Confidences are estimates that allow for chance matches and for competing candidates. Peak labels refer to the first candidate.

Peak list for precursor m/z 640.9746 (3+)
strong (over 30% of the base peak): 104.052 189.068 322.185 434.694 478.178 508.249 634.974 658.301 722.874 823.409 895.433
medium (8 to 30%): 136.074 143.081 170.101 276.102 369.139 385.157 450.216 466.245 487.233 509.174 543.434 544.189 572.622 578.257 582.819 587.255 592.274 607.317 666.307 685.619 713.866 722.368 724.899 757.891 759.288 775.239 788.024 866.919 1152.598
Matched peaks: y(2) +FR 322.185; y(4) +AD 508.249; y(5) +V 607.317; y(10) 1152.598; y(13)²⁺ +PGH 722.368; y(14)²⁺ +A 757.891; y(15)²⁺ +M 823.409; y(16)²⁺ +S 866.919; y(17)²⁺ +G 895.433; b(2) +MG 189.068; b(3) +S 276.102; b(5) +MA 478.178; b(8)²⁺ +PGH 385.157; b(9)²⁺ +V 434.694; p-H2O³⁺ 634.974; imm. M 104.052
Candidate: MGSMAPGHVADFLVADFR
Conf.: high, 99%
Calculated monoisotopic mass: 1919.9022 Da; Mass error: -0.1 ppm; Matched intensity: 53%; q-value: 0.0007; Protein: Ketohexokinase (KHK, P50053); Protein positions: 60-77; Species: Homo sapiens; Cleavage: one end was not made by the enzyme; Residues whose order the peaks leave open: P6-H8, A10-L13, A15-D16, F17-R18

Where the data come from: The sample comes from Homo sapiens. Conditions of this sample: strain: HepaRG; material: differentiated HepaRG cells; genotype: vector control. Peptides were produced with trypsin as the protease. Mass spectrometer: 6550 iFunnel Q-TOF LC/MS.